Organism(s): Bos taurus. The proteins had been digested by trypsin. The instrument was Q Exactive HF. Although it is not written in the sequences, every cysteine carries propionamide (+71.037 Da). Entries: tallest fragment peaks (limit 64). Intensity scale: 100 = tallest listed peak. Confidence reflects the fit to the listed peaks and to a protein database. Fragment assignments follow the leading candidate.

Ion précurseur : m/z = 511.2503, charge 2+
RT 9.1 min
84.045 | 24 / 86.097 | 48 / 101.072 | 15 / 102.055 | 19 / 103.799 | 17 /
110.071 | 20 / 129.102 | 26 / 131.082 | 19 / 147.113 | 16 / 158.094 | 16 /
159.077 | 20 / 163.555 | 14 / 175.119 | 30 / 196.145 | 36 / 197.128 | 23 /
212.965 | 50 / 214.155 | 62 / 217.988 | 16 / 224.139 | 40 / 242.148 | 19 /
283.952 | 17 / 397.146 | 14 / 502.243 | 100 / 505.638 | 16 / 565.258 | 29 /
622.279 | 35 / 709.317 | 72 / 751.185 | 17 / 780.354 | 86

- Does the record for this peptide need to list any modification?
  No, there is none to report.

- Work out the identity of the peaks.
  84.045  immonium E-H2O
86.097  immonium L/I
101.072  a1
102.055  immonium E
131.082  AS-CO internal
158.094  y1-NH3
159.077  AS internal
175.119  y1
214.155  a2
224.139  b2-H2O
242.148  b2
502.243  p-H2O 2+
565.258  y5
622.279  y6
709.317  y7
780.354  y8

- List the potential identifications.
  QLASGSSSER, firm

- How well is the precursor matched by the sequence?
  That is an error of +2.4 ppm, since the calculated m/z is 511.2491.